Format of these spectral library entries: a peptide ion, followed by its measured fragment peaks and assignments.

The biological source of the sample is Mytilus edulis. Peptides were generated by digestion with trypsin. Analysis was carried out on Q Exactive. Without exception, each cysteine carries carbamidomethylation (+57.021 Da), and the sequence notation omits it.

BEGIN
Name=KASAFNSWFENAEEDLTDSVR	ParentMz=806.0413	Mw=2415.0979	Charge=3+
"mz","Abund %","ion"
"175.119","33","y1"
"183.149","13",""
"200.139","6","b2"
"201.086","5","int(AE)"
"201.123","13",""
"213.086","6",""
"226.081","6",""
"242.150","6",""
"263.102","6",""
"270.143","6","b3-NH3"
"277.117","8","int(FE)"
"357.178","5",""
"361.218","51","y3"
"438.202","6","b8-NH3++"
"446.758","5",""
"474.217","6",""
"476.244","17","y4"
"505.276","12","b5"
"531.239","5",""
"567.285","14",""
"577.295","58","y5"
"619.318","6","b6"
"624.308","75",""
"647.339","7",""
"677.310","7","b12++"
"682.376","16",""
"690.381","62","y6"
"706.346","8","b7"
"737.392","34",""
"748.878","6",""
"765.737","6",""
"808.438","22",""
"847.419","6",""
"862.509","6",""
"864.420","6",""
"865.449","100",""
"871.418","6",""
"874.417","13","b8-H2O"
"892.505","46",""
"916.439","15","y8-H2O"
"934.448","73","y8"
"978.531","11",""
"1022.471","5","b9-NH3"
"1039.500","20","b9"
"1045.479","18","y9-H2O"
"1063.489","58","y9"
"1105.519","15",""
"1106.505","14",""
"1112.546","5",""
"1123.523","6",""
"1134.512","30","y10"
"1135.529","17",""
"1168.542","19","b10"
"1177.590","5",""
"1179.585","5",""
"1180.603","6",""
"1231.553","7","y11-NH3"
"1248.572","27","y11"
"1283.595","5",""
"1284.624","7",""
"1360.602","6","y12-NH3"
"1377.606","16","y12"
"1525.685","6",""
"1780.406","6",""
END
Confidence in the match: 0.99

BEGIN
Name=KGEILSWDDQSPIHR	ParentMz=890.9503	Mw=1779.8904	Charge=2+
"mz","Abund %","ion"
"129.102","14",""
"147.112","6",""
"175.118","31","y1"
"186.122","8","b2"
"187.069","5","int(GE)"
"197.164","6",""
"215.138","4","int(EI-CO)"
"243.132","6","int(EI)"
"252.145","5",""
"286.138","17",""
"294.178","7",""
"295.149","8","y2-NH3"
"297.154","14","b3-H2O"
"299.206","4",""
"300.154","18","int(GEI)"
"312.176","13","y2"
"315.165","20","b3"
"371.227","9",""
"383.227","4",""
"385.205","7",""
"393.249","14",""
"399.222","21",""
"400.252","29","a4"
"410.238","7","b4-H2O"
"428.249","34","b4"
"470.299","6",""
"471.297","7",""
"492.317","6",""
"493.316","6",""
"496.314","6",""
"498.288","23",""
"505.283","7","y4-NH3"
"513.337","31","a5"
"522.312","19","y4"
"541.330","22","b5"
"597.357","6",""
"598.362","9",""
"600.367","4","a6"
"609.347","13","y5"
"628.360","8","b6"
"646.368","5",""
"720.374","10","y6-NH3"
"737.402","53","y6"
"827.379","9",""
"852.426","47","y7"
"881.939","7","parent-H2O++"
"882.438","12","parent-NH3++"
"930.479","6",""
"967.454","36","y8"
"1044.498","10","b9"
"1136.515","4","y9-NH3"
"1153.532","47","y9"
"1222.546","8","y10-H2O"
"1223.555","11","y10-H2O isotope"
"1240.565","100","y10"
"1240.853","4",""
"1336.638","8",""
"1353.649","53","y11"
"1354.649","62","y11 isotope"
"1466.729","11","y12"
"1467.736","14","y12 isotope"
"1607.793","6",""
"1652.811","11",""
"1653.794","18",""
END
Confidence in the match: 0.99